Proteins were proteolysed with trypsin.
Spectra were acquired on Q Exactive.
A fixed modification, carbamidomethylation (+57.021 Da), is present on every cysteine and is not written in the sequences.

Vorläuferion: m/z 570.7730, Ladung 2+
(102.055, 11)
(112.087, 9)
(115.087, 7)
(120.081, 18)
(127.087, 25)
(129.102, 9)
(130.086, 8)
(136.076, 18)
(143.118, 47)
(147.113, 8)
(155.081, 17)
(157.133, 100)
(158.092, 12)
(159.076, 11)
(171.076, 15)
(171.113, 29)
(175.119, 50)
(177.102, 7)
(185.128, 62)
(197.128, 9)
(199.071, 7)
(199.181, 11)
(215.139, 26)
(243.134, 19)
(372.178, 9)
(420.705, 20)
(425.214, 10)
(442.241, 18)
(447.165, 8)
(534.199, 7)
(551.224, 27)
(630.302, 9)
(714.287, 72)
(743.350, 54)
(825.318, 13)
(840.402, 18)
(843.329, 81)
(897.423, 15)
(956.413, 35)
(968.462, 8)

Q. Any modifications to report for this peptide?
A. No.

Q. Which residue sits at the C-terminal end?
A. R (arginine).

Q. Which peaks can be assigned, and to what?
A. 175.12 (y1 +R), 551.22 (y4 +SCE), 714.29 (y5 +Y), 843.33 (y6 +E), 956.41 (y7 +I), 185.13 (b2 +AL), 158.09 (y1-NH3), 447.17 (y3-NH3), 534.20 (y4-NH3), 825.32 (y6-H2O), 157.13 (a2), 215.14 (IE-CO internal), 243.13 (IE internal), 102.06 (E immonium), 112.09 (R-NH3 immonium), 136.08 (Y immonium)

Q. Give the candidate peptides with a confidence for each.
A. ALIEYSCER
Conf.: 0.99
Close rivals: nothing close